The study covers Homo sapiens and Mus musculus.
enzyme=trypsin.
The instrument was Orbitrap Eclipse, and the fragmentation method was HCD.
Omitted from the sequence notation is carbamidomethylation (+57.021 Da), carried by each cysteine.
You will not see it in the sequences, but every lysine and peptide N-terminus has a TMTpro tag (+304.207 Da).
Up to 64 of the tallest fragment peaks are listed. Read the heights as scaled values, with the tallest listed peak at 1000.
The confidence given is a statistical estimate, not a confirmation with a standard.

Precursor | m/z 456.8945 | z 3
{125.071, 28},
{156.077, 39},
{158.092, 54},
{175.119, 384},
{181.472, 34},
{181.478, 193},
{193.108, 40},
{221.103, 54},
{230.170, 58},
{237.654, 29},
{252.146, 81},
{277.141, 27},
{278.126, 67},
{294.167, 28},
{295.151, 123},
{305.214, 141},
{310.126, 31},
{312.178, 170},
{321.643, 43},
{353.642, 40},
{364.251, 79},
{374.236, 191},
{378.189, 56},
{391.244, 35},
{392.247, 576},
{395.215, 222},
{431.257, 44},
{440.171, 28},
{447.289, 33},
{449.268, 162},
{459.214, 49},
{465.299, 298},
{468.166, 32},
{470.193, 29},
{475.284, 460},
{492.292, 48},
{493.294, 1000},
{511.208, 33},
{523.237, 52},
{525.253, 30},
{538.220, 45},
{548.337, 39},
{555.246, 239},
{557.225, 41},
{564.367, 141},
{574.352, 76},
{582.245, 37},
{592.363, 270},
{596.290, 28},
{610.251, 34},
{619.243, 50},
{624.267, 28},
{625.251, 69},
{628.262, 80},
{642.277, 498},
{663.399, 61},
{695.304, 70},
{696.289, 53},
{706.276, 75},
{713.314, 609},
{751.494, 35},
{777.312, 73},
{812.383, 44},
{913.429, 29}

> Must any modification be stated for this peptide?
Yes, namely oxidation on M7.

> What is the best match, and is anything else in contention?
1. STVASCM[Oxidation]HR	99%

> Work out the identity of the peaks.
[(175.119, "y1"), (312.178, "y2"), (459.214, "y3"), (619.243, "y4"), (310.126, "y4²⁺"), (706.276, "y5"), (353.642, "y5²⁺"), (777.312, "y6"), (392.247, "b1"), (493.294, "b2"), (592.363, "b3"), (663.399, "b4"), (158.092, "y1-NH3"), (294.167, "y2-H2O"), (295.151, "y2-NH3"), (395.215, "y3-CH4SO"), (555.246, "y4-CH4SO"), (278.126, "y4-CH4SO²⁺"), (642.277, "y5-CH4SO"), (321.643, "y5-CH4SO²⁺"), (713.314, "y6-CH4SO"), (812.383, "y7-CH4SO"), (913.429, "y8-CH4SO"), (475.284, "b2-H2O"), (574.352, "b3-H2O"), (364.251, "a1"), (465.299, "a2"), (564.367, "a3"), (305.214, "tag ion")]

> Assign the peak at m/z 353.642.
The peak at m/z 353.642 is the ion y5²⁺, which here means the last 5 residues (SCMHR), charge 2+.

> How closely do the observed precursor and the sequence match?
The m/z should be 456.8943 in theory, so the error is +0.5 ppm.

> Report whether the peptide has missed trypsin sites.
No missed sites.

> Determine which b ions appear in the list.
b1, b2, b3 and b4.